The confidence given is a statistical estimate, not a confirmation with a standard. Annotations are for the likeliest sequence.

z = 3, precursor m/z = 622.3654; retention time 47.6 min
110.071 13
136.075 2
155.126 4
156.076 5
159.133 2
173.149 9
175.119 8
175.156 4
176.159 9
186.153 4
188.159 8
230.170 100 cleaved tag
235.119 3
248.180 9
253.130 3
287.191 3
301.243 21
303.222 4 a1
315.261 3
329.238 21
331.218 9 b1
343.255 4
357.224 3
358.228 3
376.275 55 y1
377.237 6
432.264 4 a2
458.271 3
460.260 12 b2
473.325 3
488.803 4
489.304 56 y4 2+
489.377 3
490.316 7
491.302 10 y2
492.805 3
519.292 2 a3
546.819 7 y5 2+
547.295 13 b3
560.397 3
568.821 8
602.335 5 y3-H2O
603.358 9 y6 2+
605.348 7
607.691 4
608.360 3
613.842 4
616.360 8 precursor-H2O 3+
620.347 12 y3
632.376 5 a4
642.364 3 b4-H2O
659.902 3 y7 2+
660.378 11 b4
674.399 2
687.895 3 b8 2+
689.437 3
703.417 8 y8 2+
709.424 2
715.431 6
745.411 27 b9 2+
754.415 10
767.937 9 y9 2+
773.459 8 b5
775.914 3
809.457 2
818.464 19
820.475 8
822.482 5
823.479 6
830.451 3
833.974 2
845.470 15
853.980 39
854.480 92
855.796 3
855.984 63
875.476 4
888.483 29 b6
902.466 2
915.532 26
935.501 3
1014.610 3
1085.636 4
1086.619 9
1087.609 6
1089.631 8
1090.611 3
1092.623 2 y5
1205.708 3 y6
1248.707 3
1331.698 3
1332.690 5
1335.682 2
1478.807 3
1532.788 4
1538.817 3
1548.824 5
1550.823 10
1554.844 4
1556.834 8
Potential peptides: {"[TMT6plex]-TESILDK[TMT6plex]EDK[TMT6plex]": "very strong, 99%"}
Molecular formula: C73[13C]12H144N15[15N]3O27; Matched intensity: 41%; Backbone bonds with an ion: 9 of 9; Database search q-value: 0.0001; Protein match: Ataxin-2-like protein (Atxn2l, Q7TQH0); Residues: 603-612; Observed mass: 1864.074 Da

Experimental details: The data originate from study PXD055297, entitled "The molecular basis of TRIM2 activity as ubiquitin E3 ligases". Species in the dataset: Homo sapiens and Mus musculus. Sample details: method: TMT isobaric labelling, high pH reversed-phase fractionation, nanoLC-MS/MS DDA; fraction: fraction 11. Enzymatic digestion was performed using trypsin. Frag. method: HCD.